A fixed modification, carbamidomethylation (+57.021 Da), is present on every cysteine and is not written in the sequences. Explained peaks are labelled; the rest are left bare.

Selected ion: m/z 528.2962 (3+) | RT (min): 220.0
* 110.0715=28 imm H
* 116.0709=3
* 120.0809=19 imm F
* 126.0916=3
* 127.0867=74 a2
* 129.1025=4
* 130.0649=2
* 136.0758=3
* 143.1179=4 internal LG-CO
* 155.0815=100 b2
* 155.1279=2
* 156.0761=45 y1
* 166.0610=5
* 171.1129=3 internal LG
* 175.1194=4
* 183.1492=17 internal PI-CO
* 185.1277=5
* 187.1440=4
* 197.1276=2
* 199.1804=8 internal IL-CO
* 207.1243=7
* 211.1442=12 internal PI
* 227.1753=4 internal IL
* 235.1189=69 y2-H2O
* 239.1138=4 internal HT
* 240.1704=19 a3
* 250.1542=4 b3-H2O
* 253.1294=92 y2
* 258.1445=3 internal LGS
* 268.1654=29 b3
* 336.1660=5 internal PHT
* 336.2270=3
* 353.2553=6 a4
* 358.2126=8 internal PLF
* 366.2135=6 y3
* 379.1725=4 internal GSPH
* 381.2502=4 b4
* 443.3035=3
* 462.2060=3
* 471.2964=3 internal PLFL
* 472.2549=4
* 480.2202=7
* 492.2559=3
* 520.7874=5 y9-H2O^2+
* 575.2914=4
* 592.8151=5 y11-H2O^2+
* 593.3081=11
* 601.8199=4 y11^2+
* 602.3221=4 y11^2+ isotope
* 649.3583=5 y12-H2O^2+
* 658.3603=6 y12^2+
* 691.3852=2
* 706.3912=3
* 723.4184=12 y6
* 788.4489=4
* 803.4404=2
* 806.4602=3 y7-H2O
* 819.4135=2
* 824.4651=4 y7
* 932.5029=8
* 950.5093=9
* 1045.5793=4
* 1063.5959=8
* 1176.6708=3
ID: GPILGSPHTPLFLPH
Confidence in the match: near certain, 99%
Could also be: none close
Theoretical neutral mass: 1581.8667 Da
Error: +0.0 ppm
Share of listed intensity explained: 83%
Residues the ladder does not order: G1-P2, G5-H8, P10-F12

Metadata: Organism of origin: Homo sapiens. Sample details: material: formalin-fixed paraffin-embedded tumor tissue; clinical group: diffuse large B-cell lymphoma; mixed: patient tumor and super-SILAC cell line standard; extract: tryptic peptides, strong anion exchange fractionation. The data were collected using HCD fragmentation.